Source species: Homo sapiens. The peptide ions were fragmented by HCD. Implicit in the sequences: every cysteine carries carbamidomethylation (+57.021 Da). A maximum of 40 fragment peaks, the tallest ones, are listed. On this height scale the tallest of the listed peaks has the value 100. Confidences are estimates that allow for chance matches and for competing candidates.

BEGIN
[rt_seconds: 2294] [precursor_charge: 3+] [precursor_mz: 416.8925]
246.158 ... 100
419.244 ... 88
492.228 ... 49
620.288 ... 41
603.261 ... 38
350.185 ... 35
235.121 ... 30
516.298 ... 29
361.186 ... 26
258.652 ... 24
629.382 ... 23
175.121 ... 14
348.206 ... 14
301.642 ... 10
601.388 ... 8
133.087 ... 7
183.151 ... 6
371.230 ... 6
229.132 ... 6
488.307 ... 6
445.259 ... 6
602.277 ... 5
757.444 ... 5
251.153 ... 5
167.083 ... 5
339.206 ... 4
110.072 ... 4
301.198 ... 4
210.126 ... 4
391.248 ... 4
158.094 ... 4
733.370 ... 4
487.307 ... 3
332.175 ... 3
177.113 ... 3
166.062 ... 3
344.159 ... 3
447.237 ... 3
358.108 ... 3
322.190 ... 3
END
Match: PHLAPLQMDAR (prob. 99%)
PTMs: none
Theoretical neutral mass: 1247.6445 Da
Mass error: +9.0 ppm
Share of listed intensity explained: 85%
Cleavages seen: 9 of 10
Taxon: Homo sapiens
Order not fixed by the main ion series: P1-H2
Matched peaks:
- y1 +R, 175.121
- y2 +A, 246.158
- y3 +D, 361.186
- y4 +M, 492.228
- y5 +Q, 620.288
- y6 +L, 733.370
- b2 +PH, 235.121
- b3 +L, 348.206
- b4 +A, 419.244
- b4²⁺, 210.126
- b5 +P, 516.298
- b5²⁺, 258.652
- b6 +L, 629.382
- b7 +Q, 757.444
- y1-NH3, 158.094
- y2-NH3, 229.132
- y3-NH3, 344.159
- y5-H2O, 602.277
- y5-NH3, 603.261
- y5-H2O²⁺, 301.642
- a4, 391.248
- a6, 601.388
- internal HL, 251.153
- internal HLA, 322.190
- internal PLQ, 339.206
- imm. H, 110.072